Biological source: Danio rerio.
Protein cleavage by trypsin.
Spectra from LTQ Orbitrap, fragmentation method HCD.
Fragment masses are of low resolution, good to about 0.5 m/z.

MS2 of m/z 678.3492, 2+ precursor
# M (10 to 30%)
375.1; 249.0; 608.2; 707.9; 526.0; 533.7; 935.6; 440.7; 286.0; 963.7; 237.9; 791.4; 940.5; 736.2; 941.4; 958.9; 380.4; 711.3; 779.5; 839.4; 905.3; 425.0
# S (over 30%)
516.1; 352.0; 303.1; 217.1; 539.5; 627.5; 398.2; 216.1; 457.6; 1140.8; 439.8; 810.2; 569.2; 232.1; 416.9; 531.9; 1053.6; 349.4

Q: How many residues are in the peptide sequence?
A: A total of 13 residues.

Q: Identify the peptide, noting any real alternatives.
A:
* SQSITVHSTGNPK, 99%

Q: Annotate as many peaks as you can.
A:
  216.1 b2
  286.0 b3-NH3
  303.1 b3
  398.2 b4-H2O
  516.1 y5
  736.2 b7-NH3
  839.4 y8
  940.5 y9
  1053.6 y10
  1140.8 y11